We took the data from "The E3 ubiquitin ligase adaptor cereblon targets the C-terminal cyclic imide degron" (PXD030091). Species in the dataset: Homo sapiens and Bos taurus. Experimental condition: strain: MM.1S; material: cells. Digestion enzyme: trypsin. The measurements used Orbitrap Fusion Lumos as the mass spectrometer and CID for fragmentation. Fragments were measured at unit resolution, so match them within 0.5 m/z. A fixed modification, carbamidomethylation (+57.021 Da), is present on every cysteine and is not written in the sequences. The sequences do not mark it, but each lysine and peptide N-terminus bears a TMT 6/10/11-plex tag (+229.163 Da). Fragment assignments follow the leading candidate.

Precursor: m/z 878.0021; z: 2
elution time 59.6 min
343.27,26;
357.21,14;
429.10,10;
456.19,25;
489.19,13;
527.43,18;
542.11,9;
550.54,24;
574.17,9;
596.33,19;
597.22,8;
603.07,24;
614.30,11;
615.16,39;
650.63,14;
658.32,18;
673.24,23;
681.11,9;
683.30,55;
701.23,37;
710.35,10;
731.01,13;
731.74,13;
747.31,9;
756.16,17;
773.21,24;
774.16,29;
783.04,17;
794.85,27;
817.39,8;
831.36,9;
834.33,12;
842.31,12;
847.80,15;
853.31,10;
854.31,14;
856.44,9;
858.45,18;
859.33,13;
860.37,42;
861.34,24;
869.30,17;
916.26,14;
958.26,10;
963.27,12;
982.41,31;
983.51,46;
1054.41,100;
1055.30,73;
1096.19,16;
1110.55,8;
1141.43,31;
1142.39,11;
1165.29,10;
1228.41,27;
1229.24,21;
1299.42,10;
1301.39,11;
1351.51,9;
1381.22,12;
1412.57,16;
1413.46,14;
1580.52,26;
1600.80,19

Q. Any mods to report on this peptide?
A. The answer is no.

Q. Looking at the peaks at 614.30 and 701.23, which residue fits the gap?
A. The interval measures 86.93 and matches serine (S), residue mass 87.03.

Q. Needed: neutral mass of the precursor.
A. First m/z − 1.00728, then × 2: 1753.990 Da.

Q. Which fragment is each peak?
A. [(773.21, "y8"), (1054.41, "y11 +PAL"), (1141.43, "y12 +S"), (1228.41, "y13 +S"), (615.16, "y13 2+"), (1299.42, "y14 +A"), (1412.57, "y15 +L"), (456.19, "b2 +LL"), (614.30, "b4 +AS"), (701.23, "b5 +S"), (982.41, "b8 +PAL"), (756.16, "y8-NH3"), (596.33, "b4-H2O"), (683.30, "b5-H2O"), (673.24, "a5"), (597.22, "b4-H2O isotope"), (1055.30, "y11 isotope"), (1142.39, "y12 isotope"), (1229.24, "y13 isotope"), (1413.46, "y15 isotope")]

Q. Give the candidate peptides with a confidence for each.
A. LLASSPALPSSGAQAR
Confidence: 99%
Alternative assignments: none close

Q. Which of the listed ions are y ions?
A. y8, y11, y12, y13, y14 and y15.